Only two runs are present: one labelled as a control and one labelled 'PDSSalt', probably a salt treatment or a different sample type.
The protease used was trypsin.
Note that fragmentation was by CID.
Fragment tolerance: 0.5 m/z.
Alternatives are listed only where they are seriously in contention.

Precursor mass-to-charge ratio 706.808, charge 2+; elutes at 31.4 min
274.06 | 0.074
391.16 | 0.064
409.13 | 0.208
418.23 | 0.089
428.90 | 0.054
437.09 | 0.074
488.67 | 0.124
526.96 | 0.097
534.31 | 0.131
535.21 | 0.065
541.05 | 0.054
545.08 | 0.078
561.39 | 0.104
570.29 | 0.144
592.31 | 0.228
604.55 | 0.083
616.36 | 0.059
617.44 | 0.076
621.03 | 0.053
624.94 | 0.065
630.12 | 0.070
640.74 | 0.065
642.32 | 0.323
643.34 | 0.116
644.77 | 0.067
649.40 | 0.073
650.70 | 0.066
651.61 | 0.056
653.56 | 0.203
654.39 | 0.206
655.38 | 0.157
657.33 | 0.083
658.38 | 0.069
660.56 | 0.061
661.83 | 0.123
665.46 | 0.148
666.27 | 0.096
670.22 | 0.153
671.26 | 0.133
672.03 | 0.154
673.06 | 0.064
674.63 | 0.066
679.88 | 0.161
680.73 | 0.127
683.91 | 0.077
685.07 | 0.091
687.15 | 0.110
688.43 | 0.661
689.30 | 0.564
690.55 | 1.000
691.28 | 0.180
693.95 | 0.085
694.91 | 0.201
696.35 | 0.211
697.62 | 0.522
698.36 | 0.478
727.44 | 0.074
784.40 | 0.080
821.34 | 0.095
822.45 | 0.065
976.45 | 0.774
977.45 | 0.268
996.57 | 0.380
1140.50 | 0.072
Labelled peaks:
592.31	y5
976.45	y9
488.67	y9^2+
570.29	y10^2+
437.09	b4
534.31	b5
821.34	b8
617.44	b6-18
688.43	b7-18
409.13	a4
697.62	prec-18^2+
822.45	b8 isotope
977.45	y9 isotope
Top candidate: GTDYPTADGTC[Carbamidomethyl]VR
Match probability: 90%
Chemical formula: C57H89N17O23S
Intensity explained: 31%
Backbone bonds with an ion: 4 of 12
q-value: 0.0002
Observed mass: 1411.601 Da
Residues whose order the peaks leave open: G1-D3, T6-D8, G9-R13